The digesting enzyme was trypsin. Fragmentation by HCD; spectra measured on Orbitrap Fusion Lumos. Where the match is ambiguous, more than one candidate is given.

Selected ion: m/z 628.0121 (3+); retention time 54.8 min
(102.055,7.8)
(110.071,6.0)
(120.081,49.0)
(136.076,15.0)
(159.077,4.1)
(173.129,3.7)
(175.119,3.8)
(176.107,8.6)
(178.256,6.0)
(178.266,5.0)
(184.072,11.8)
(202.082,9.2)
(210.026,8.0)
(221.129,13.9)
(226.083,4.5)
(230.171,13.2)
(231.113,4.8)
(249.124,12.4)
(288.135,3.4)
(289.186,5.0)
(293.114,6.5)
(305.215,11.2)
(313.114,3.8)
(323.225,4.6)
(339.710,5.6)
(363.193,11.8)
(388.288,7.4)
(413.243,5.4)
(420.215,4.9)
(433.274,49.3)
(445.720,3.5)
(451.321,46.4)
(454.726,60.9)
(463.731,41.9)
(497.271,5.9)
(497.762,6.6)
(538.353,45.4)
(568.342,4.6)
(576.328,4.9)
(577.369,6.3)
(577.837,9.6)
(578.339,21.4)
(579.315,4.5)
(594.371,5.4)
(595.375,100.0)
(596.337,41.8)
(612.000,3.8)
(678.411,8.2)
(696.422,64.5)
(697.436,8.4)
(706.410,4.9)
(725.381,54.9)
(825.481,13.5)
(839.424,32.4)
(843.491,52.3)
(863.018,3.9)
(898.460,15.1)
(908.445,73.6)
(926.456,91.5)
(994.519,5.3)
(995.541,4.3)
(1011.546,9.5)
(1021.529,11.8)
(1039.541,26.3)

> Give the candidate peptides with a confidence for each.
[TMTpro]-QYENSIFTGSK[TMTpro] 99%

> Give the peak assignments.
[(102.06, "imm. E"), (120.08, "imm. F"), (136.08, "imm. Y"), (159.08, "int(TG)"), (184.07, "int(NS-H2O)"), (202.08, "int(NS)"), (221.13, "int(FT-CO)"), (231.11, "int(FT-H2O)"), (249.12, "int(FT)"), (289.19, "y3-H2O 2+"), (293.11, "int(YE)"), (305.22, "tag ion"), (339.71, "y4-H2O 2+"), (413.24, "y5-H2O 2+"), (433.27, "b1"), (451.32, "y1"), (538.35, "y2"), (568.34, "a2"), (577.37, "y3-H2O"), (579.32, "b2-NH3"), (595.38, "y3"), (596.34, "b2"), (678.41, "y4-H2O"), (696.42, "y4"), (725.38, "b3"), (825.48, "y5-H2O"), (839.42, "b4"), (843.49, "y5"), (898.46, "a5"), (908.45, "b5-H2O"), (926.46, "b5"), (1011.55, "a6"), (1021.53, "b6-H2O"), (1039.54, "b6")]

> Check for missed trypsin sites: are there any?
None.

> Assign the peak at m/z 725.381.
m/z 725.381 is due to b3, that is, the first 3 residues (QYE), charge 1+.